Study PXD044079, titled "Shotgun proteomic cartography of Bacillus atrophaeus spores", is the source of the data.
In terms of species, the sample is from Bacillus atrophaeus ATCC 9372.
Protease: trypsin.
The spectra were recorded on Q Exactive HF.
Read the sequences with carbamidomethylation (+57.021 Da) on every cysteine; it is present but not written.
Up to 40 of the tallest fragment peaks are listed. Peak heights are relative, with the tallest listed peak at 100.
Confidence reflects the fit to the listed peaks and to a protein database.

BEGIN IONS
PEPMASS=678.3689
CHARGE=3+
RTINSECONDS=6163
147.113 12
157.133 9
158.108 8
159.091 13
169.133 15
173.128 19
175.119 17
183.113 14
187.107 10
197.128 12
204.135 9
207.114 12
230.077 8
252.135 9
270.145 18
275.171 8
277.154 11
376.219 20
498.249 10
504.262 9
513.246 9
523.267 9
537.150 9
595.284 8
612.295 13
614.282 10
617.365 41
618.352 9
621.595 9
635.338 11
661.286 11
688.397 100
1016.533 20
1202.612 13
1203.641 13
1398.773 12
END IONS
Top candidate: ISSLYAPVSVDNVALQTGAK
Match probability: 90%
Close rivals: n/a
PTMs: none
Monoisotopic mass: 2032.0841 Da
Bond coverage: 7 of 19
Taxon: Bacillus atrophaeus
Observed mass: 2032.085 Da
Residues the ladder does not order: I1-A6, P7-V10, D11-V13, L15-Q16, G18-A19
Peak assignments:
| m/z | ion |
|---|---|
| 147.113 | y1 |
| 169.133 | int PV-CO |
| 173.128 | a2 |
| 183.113 | b2-H2O |
| 187.107 | int VS |
| 197.128 | int PV |
| 230.077 | int DN |
| 270.145 | b3-H2O |
| 275.171 | y3 |
| 277.154 | int LY |
| 376.219 | y4 |
| 612.295 | int PVSVDN |
| 617.365 | y6 |
| 635.338 | b6 |
| 688.397 | y7 |
| 1016.533 | y10 |
| 1398.773 | y14 |